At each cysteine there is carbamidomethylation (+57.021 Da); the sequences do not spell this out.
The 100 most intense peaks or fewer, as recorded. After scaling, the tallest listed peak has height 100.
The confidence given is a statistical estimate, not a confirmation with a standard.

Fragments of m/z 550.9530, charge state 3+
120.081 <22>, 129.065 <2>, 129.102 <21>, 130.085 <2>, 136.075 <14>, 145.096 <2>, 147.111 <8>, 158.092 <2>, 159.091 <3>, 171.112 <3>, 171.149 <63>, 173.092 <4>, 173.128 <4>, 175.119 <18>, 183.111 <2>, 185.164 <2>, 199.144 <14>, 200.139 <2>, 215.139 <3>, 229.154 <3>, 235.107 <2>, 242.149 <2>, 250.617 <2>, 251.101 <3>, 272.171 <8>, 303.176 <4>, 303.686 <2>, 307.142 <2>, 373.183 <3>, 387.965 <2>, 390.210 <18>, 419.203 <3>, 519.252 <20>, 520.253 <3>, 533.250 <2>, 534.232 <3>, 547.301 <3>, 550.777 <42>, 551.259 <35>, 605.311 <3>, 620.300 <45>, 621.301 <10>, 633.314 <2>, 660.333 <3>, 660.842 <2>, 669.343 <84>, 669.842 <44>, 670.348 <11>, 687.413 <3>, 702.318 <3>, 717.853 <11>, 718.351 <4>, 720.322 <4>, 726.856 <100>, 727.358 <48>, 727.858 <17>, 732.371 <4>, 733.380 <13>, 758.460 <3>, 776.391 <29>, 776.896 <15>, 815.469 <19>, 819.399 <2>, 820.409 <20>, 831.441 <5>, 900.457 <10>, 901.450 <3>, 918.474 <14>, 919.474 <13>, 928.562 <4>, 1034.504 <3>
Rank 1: VVDFRDVSITENTR - 99%
Explained intensity: 75%
Bonds covered: 11 of 13
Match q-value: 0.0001
Protein: phosphoenolpyruvate carboxykinase (ATP) (TGGT1_289650, A0A125YIU7)
Species: Toxoplasma gondii
Observed mass: 1649.837 Da
Residues whose order the peaks leave open: F4-R5, N12-T13
Fragment matches:
ion	m/z
y1	175.119
y3	390.210
y4	519.252
y5	620.300
y6	733.380
y7	820.409
y9	1034.504
y11^2	669.343
y12^2	726.856
y13^2	776.391
b2	199.144
b6	732.371
b7	831.441
b8	918.474
y1-17	158.092
y3-17	373.183
y11-18^2	660.333
y12-18^2	717.853
b8-18	900.457
a2	171.149
internal IT	215.139
internal DFR	419.203
internal DFRD	534.232
imm(F)	120.081
y4+i	520.253
y5+i	621.301
y11^2+i	669.842
y11^2+2i	670.348
y12-18^2+i	718.351
y12^2+i	727.358
y12^2+2i	727.858
y13^2+i	776.896
b8+i	919.474

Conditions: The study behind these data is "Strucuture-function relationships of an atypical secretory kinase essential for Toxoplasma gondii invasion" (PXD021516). Source species: Toxoplasma gondii GT1. The protease here was trypsin. The instrument used was Q Exactive Plus.